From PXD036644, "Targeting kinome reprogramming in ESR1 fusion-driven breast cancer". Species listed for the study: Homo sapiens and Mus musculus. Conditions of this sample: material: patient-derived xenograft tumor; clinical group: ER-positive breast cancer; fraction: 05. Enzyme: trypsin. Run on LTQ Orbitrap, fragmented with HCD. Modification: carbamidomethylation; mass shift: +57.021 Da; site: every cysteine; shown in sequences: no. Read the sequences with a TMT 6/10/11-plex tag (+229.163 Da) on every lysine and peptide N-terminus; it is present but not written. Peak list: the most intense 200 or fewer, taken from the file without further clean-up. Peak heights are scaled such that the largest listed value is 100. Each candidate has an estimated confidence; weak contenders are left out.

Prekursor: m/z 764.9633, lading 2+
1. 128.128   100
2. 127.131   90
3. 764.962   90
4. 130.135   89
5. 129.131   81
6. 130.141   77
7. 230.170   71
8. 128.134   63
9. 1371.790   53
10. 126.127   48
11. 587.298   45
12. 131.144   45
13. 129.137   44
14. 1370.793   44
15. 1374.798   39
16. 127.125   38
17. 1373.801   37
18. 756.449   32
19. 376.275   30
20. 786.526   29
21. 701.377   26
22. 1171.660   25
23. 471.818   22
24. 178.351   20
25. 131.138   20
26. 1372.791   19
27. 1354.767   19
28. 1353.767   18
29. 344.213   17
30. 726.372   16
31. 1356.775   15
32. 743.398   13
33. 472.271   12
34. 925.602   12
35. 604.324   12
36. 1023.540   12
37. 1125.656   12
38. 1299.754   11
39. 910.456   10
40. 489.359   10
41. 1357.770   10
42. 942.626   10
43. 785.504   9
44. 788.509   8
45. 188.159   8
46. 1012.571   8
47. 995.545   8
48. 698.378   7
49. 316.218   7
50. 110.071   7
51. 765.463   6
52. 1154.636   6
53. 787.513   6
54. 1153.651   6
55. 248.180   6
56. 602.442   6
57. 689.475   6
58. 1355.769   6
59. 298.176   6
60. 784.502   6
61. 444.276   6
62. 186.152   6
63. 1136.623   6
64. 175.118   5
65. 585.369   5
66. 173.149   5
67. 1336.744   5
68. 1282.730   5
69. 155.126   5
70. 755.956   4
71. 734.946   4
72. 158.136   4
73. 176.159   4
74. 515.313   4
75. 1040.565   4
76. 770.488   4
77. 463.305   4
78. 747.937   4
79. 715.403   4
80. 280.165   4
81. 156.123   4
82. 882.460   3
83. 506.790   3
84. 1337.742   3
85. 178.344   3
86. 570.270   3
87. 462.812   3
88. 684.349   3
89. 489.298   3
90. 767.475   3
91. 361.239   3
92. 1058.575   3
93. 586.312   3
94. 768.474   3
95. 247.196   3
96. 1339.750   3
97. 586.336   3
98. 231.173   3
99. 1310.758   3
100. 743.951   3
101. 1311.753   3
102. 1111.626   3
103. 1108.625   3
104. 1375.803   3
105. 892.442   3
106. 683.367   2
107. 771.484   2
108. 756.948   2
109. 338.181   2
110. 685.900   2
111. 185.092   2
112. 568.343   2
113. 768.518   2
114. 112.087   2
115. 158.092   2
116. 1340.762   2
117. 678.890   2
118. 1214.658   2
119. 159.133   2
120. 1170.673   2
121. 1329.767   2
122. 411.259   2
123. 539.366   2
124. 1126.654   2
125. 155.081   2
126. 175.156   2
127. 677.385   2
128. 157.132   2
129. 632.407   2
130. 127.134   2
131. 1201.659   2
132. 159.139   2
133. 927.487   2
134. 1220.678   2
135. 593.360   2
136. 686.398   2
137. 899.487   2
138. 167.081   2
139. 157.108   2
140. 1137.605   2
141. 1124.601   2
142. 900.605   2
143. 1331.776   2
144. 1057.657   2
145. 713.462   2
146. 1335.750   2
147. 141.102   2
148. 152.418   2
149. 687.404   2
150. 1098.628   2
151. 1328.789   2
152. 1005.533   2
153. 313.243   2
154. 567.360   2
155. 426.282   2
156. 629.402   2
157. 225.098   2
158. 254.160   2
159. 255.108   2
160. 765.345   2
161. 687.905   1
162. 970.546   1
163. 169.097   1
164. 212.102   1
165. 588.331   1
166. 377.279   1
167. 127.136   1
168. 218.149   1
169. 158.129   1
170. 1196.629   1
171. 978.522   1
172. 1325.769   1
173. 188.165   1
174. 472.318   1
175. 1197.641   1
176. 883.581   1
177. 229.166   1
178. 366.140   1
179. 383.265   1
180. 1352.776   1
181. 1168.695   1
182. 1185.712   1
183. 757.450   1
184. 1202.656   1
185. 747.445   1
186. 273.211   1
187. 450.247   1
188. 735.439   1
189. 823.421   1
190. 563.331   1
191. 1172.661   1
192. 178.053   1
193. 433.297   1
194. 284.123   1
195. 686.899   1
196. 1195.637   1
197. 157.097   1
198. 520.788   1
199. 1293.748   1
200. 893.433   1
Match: NQDRPSLLK (high)
PTMs: only the fixed ones
Molecular formula: C61[13C]8H119N17[15N]2O19
Monoisotopic mass: 1527.9139 Da
Precursor error: -1.2 ppm
Stretches of unproven order: none
Fragment assignments: imm. R-NH3 (112.09) | tag reporter (126.13) | tag reporter (127.13) | tag reporter (127.13) | tag reporter (127.13) | tag reporter (127.14) | tag reporter (128.13) | tag reporter (128.13) | tag reporter (129.13) | tag reporter (129.14) | tag reporter (130.14) | tag reporter (130.14) | tag reporter (131.14) | tag reporter (131.14) | intact tag (230.17) | intact tag M+1 (231.17) | int PSL-H2O (280.17) | int PSL (298.18) | a1 (316.22) | b1 (344.21) | y1 (376.28) | y1 M+1 (377.28) | int PSLL (411.26) | a2 (444.28) | y6-H2O(2+) (462.81) | y6-NH3(2+) (463.31) | y6(2+) (471.82) | b2 (472.27) | y6(2+) M+1 (472.32) | y2 (489.36) | b7(2+) (520.79) | b3-NH3 (570.27) | b3 (587.30) | y8(2+) (593.36) | y3 (602.44) | y4 (689.48) | a4 (715.40) | b4-NH3 (726.37) | b4 (743.40) | precursor-H2O(2+) (755.96) | precursor-NH3(2+) (756.45) | precursor-NH3(2+) M+1 (756.95) | precursor-NH3(2+) M+2 (757.45) | precursor(2+) (764.96) | precursor(2+) M+1 (765.46) | y5-H2O (768.52) | y5 (786.53) | b5-NH3 (823.42) | a6 (899.49) | b6-NH3 (910.46) | y6-NH3 (925.60) | b6 (927.49) | y6 (942.63) | a7 (1012.57) | b7-NH3 (1023.54) | b7 (1040.57) | y7 (1057.66) | a8 (1125.66) | a8 M+1 (1126.65) | b8-NH3 (1136.62) | b8 (1153.65) | y8-NH3 (1168.70) | y8 (1185.71)